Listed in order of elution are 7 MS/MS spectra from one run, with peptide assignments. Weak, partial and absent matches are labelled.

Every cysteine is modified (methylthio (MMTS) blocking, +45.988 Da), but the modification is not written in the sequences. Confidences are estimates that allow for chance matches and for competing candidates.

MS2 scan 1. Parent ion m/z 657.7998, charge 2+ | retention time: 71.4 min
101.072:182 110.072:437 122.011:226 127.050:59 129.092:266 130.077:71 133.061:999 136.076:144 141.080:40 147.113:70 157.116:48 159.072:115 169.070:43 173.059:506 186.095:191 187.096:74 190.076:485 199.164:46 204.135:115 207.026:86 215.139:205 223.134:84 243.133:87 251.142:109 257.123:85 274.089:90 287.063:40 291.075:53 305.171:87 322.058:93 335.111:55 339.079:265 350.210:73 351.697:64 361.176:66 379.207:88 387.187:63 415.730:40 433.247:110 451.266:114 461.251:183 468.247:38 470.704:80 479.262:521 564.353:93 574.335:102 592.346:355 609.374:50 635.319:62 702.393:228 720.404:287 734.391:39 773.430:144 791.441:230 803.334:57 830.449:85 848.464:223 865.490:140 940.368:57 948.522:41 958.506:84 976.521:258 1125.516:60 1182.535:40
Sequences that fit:
1. EIVHIQAGQCGN, probability 0.50
2. EIVHLQAGQCGN, probability 0.50
Marked peaks, taking the likeliest candidate:
101.072 182 Q immonium
110.072 437 H immonium
122.011 226 n/a
127.050 59 n/a
129.092 266 n/a
130.077 71 n/a
133.061 999 y1+
136.076 144 n/a
141.080 40 n/a
147.113 70 n/a
157.116 48 n/a
159.072 115 n/a
169.070 43 n/a
173.059 506 n/a
186.095 191 n/a
187.096 74 n/a
190.076 485 n/a
199.164 46 n/a
204.135 115 n/a
207.026 86 internal-CG
215.139 205 a2+
223.134 84 n/a
243.133 87 b2+
251.142 109 n/a
257.123 85 internal-QAG
274.089 90 n/a
287.063 40 n/a
291.075 53 n/a
305.171 87 n/a
322.058 93 n/a
335.111 55 n/a
339.079 265 y3+
350.210 73 n/a
351.697 64 b6-H2O++
361.176 66 n/a
379.207 88 internal-HIQ
387.187 63 n/a
415.730 40 b8-H2O++
433.247 110 n/a
451.266 114 a4+
461.251 183 b4-H2O+
468.247 38 n/a
470.704 80 n/a
479.262 521 b4+
564.353 93 a5+
574.335 102 b5-H2O+
592.346 355 b5+
609.374 50 n/a
635.319 62 n/a
702.393 228 b6-H2O+
720.404 287 b6+
734.391 39 n/a
773.430 144 b7-H2O+
791.441 230 b7+
803.334 57 n/a
830.449 85 b8-H2O+
848.464 223 b8+
865.490 140 n/a
940.368 57 n/a
948.522 41 a9+
958.506 84 b9-H2O+
976.521 258 b9+
1125.516 60 b10+
1182.535 40 b11+

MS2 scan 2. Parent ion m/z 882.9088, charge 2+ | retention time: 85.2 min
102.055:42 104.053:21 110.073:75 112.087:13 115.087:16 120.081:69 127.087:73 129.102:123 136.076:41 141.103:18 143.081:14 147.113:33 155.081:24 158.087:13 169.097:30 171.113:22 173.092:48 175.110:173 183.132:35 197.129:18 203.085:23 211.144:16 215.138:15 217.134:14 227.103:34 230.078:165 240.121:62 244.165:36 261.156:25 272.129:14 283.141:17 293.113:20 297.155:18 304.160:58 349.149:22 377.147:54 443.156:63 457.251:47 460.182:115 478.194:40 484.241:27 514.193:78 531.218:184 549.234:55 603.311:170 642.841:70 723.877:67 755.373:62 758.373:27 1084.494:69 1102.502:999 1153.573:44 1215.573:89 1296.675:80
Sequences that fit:
1. DNFTAIPEGTN(deam)GIEER via the M+1 peak, probability 0.70
Marked peaks:
102.055 42 E immonium
104.053 21 n/a
110.073 75 n/a
112.087 13 R-NH3 immonium
115.087 16 n/a
120.081 69 F immonium
127.087 73 n/a
129.102 123 n/a
136.076 41 n/a
141.103 18 n/a
143.081 14 n/a
147.113 33 n/a
155.081 24 internal-TA-H2O
158.087 13 n/a
169.097 30 n/a
171.113 22 internal-GI
173.092 48 internal-TA
175.110 173 n/a
183.132 35 n/a
197.129 18 n/a
203.085 23 n/a
211.144 16 internal-IP
215.138 15 n/a
217.134 14 n/a
227.103 34 internal-PE
230.078 165 b2+
240.121 62 n/a
244.165 36 n/a
261.156 25 n/a
272.129 14 n/a
283.141 17 n/a
293.113 20 n/a
297.155 18 n/a
304.160 58 y2+
349.149 22 a3+
377.147 54 b3+
443.156 63 n/a
457.251 47 n/a
460.182 115 b4-H2O+
478.194 40 b4+
484.241 27 n/a
514.193 78 n/a
531.218 184 b5-H2O+
549.234 55 b5+
603.311 170 y5+
642.841 70 n/a
723.877 67 n/a
755.373 62 n/a
758.373 27 n/a
1084.494 69 y10-H2O+
1102.502 999 y10+
1153.573 44 n/a
1215.573 89 y11+
1296.675 80 n/a

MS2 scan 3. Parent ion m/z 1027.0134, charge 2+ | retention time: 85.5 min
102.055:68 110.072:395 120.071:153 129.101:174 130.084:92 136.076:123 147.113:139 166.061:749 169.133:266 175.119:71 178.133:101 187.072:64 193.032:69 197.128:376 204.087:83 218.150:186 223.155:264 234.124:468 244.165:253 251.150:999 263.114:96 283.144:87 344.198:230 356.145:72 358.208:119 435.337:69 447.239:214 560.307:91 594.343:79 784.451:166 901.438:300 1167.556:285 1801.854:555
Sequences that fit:
1. IHPVFYQGTYSQALNDAK via the M+1 peak, probability 0.90
Monoisotopic mass: 2051.0112 Da; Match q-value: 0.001; Protein match: Fas associated factor family member 2 (FAF2, A0A8V0YCZ4); Taxon: Gallus gallus
Marked peaks:
102.055 68 n/a
110.072 395 H immonium
120.071 153 n/a
129.101 174 y1-H2O+
130.084 92 n/a
136.076 123 Y immonium
147.113 139 y1+
166.061 749 n/a
169.133 266 internal-PV-CO
175.119 71 n/a
178.133 101 n/a
187.072 64 internal-DA
193.032 69 n/a
197.128 376 internal-PV
204.087 83 n/a
218.150 186 y2+
223.155 264 a2+
234.124 468 n/a
244.165 253 n/a
251.150 999 b2+
263.114 96 n/a
283.144 87 n/a
344.198 230 internal-PVF
356.145 72 n/a
358.208 119 n/a
435.337 69 n/a
447.239 214 n/a
560.307 91 y5+
594.343 79 b5+
784.451 166 n/a
901.438 300 y16++
1167.556 285 y11+
1801.854 555 y16+

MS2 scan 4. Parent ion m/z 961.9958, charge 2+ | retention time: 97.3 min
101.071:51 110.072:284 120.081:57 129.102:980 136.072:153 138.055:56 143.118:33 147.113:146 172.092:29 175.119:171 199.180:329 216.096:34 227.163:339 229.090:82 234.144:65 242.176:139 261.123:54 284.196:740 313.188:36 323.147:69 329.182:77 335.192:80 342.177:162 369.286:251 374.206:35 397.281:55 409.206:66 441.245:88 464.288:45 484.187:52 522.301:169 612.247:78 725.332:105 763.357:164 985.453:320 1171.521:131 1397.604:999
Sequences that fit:
1. IIGLKPEGEPYIQCTSK via the M+1 peak, probability 0.99
Monoisotopic mass: 1920.9689 Da; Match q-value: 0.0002; Protein match: Sodium/potassium-transporting ATPase subunit beta-3 (ATP1B3, P33879); Taxon: Gallus gallus
Marked peaks:
101.071 51 Q immonium
110.072 284 n/a
120.081 57 n/a
129.102 980 y1-H2O+
136.072 153 n/a
138.055 56 n/a
143.118 33 n/a
147.113 146 y1+
172.092 29 n/a
175.119 171 n/a
199.180 329 a2+
216.096 34 n/a
227.163 339 n/a
229.090 82 n/a
234.144 65 y2+
242.176 139 n/a
261.123 54 internal-PY
284.196 740 b3+
313.188 36 n/a
323.147 69 n/a
329.182 77 n/a
335.192 80 y3+
342.177 162 n/a
369.286 251 a4+
374.206 35 internal-PYI
397.281 55 b4+
409.206 66 n/a
441.245 88 n/a
464.288 45 n/a
484.187 52 y4+
522.301 169 n/a
612.247 78 y5+
725.332 105 y6+
763.357 164 y13++
985.453 320 y8+
1171.521 131 y10+
1397.604 999 y12+

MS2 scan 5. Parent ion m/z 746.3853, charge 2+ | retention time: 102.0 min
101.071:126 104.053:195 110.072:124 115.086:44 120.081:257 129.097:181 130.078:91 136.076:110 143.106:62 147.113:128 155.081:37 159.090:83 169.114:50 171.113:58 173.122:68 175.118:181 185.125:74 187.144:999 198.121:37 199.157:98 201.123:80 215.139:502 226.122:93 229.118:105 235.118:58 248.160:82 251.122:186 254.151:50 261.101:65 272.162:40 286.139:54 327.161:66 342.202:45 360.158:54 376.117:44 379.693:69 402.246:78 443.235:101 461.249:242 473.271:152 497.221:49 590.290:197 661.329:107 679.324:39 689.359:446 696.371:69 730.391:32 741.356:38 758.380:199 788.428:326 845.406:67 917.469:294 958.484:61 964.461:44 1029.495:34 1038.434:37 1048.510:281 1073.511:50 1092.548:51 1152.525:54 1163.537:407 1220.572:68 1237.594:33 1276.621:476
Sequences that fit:
1. TILDMEVVEGSAAR via the M+1 peak, probability 0.99
Monoisotopic mass: 1489.7446 Da; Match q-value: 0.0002
Marked peaks:
101.071 126 n/a
104.053 195 M immonium
110.072 124 n/a
115.086 44 n/a
120.081 257 n/a
129.097 181 n/a
130.078 91 n/a
136.076 110 n/a
143.106 62 n/a
147.113 128 n/a
155.081 37 n/a
159.090 83 n/a
169.114 50 n/a
171.113 58 n/a
173.122 68 n/a
175.118 181 y1+
185.125 74 n/a
187.144 999 a2+
198.121 37 n/a
199.157 98 n/a
201.123 80 internal-LD-CO
215.139 502 b2+
226.122 93 n/a
229.118 105 internal-LD
235.118 58 n/a
248.160 82 n/a
251.122 186 n/a
254.151 50 n/a
261.101 65 n/a
272.162 40 n/a
286.139 54 internal-VEG
327.161 66 n/a
342.202 45 internal-ILD
360.158 54 internal-LDM
376.117 44 internal-DME
379.693 69 n/a
402.246 78 n/a
443.235 101 y5-H2O+
461.249 242 y5+
473.271 152 n/a
497.221 49 n/a
590.290 197 y6+
661.329 107 n/a
679.324 39 n/a
689.359 446 y7+
696.371 69 n/a
730.391 32 n/a
741.356 38 n/a
758.380 199 n/a
788.428 326 y8+
845.406 67 n/a
917.469 294 y9+
958.484 61 n/a
964.461 44 n/a
1029.495 34 n/a
1038.434 37 n/a
1048.510 281 y10+
1073.511 50 n/a
1092.548 51 n/a
1152.525 54 n/a
1163.537 407 y11+
1220.572 68 n/a
1237.594 33 n/a
1276.621 476 y12+

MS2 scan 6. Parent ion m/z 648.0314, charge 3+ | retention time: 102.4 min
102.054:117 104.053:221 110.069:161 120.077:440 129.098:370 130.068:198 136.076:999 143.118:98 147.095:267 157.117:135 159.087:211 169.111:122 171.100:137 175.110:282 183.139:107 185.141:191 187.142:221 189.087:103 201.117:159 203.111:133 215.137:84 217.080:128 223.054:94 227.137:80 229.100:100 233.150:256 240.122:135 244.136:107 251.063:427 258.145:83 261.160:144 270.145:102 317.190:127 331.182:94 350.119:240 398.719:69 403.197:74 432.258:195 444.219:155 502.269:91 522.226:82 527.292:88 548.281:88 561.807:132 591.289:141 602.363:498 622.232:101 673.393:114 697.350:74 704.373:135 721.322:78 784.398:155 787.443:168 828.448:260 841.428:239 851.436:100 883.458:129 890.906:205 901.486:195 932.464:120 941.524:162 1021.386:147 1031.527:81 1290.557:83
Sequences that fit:
1. KEVGDVSILVNNAGIVTGR via the M+1 peak, probability 0.90
Monoisotopic mass: 1940.0691 Da; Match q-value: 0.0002
Marked peaks:
102.054 117 E immonium
104.053 221 n/a
110.069 161 n/a
120.077 440 n/a
129.098 370 n/a
130.068 198 n/a
136.076 999 n/a
143.118 98 n/a
147.095 267 n/a
157.117 135 n/a
159.087 211 n/a
169.111 122 n/a
171.100 137 n/a
175.110 282 n/a
183.139 107 n/a
185.141 191 n/a
187.142 221 n/a
189.087 103 n/a
201.117 159 n/a
203.111 133 n/a
215.137 84 n/a
217.080 128 n/a
223.054 94 n/a
227.137 80 n/a
229.100 100 n/a
233.150 256 n/a
240.122 135 n/a
244.136 107 n/a
251.063 427 n/a
258.145 83 b2+
261.160 144 n/a
270.145 102 n/a
317.190 127 n/a
331.182 94 n/a
350.119 240 n/a
398.719 69 n/a
403.197 74 n/a
432.258 195 y4+
444.219 155 n/a
502.269 91 n/a
522.226 82 n/a
527.292 88 n/a
548.281 88 n/a
561.807 132 n/a
591.289 141 n/a
602.363 498 y6+
622.232 101 n/a
673.393 114 n/a
697.350 74 b7-H2O+
704.373 135 n/a
721.322 78 n/a
784.398 155 n/a
787.443 168 y8+
828.448 260 b8+
841.428 239 n/a
851.436 100 n/a
883.458 129 n/a
890.906 205 n/a
901.486 195 y9+
932.464 120 n/a
941.524 162 b9+
1021.386 147 n/a
1031.527 81 n/a
1290.557 83 n/a

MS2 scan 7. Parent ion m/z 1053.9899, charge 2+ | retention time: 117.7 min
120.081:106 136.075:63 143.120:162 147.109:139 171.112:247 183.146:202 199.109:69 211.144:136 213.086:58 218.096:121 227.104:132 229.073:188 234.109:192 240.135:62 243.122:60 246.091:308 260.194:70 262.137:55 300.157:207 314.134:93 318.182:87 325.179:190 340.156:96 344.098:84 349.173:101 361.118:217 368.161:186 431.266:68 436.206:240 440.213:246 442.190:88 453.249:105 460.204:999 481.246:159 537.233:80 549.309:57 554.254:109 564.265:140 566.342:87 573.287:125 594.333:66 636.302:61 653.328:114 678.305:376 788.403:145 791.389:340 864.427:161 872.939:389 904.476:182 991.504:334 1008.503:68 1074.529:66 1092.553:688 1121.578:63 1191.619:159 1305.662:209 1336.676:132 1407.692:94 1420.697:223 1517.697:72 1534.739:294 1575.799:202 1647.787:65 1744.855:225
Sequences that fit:
1. NMDPLNDNVTSLLNQSSDK via the M+2 peak, probability 0.90
Monoisotopic mass: 2103.9743 Da; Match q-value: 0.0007; Protein match: Myosin-11 (MYH11, P10587); Taxon: Gallus gallus
Marked peaks:
120.081 106 n/a
136.075 63 n/a
143.120 162 n/a
147.109 139 n/a
171.112 247 n/a
183.146 202 n/a
199.109 69 n/a
211.144 136 internal-PL
213.086 58 internal-DP
218.096 121 a2+
227.104 132 n/a
229.073 188 n/a
234.109 192 n/a
240.135 62 n/a
243.122 60 n/a
246.091 308 b2+
260.194 70 n/a
262.137 55 y2+
300.157 207 n/a
314.134 93 n/a
318.182 87 n/a
325.179 190 n/a
340.156 96 n/a
344.098 84 b3-NH3+
349.173 101 y3+
361.118 217 b3+
368.161 186 n/a
431.266 68 n/a
436.206 240 y4+
440.213 246 internal-DPLN
442.190 88 n/a
453.249 105 n/a
460.204 999 n/a
481.246 159 n/a
537.233 80 n/a
549.309 57 n/a
554.254 109 internal-PLNDN
564.265 140 y5+
566.342 87 n/a
573.287 125 n/a
594.333 66 n/a
636.302 61 n/a
653.328 114 y12++
678.305 376 y6+
788.403 145 n/a
791.389 340 y7+
864.427 161 y16-NH3++
872.939 389 y16++
904.476 182 y8+
991.504 334 y9+
1008.503 68 n/a
1074.529 66 y10-H2O+
1092.553 688 y10+
1121.578 63 n/a
1191.619 159 y11+
1305.662 209 y12+
1336.676 132 n/a
1407.692 94 n/a
1420.697 223 y13+
1517.697 72 y14-NH3+
1534.739 294 y14+
1575.799 202 n/a
1647.787 65 n/a
1744.855 225 y16+

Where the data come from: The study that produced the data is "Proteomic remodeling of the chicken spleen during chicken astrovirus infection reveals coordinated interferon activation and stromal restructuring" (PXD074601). organism=Gallus gallus. Sample details: strain: specific-pathogen-free White Leghorn; material: spleen; time: 4 days post-infection. Cleaved with trypsin. The mass spectrometer used for acquisition was Q Exactive.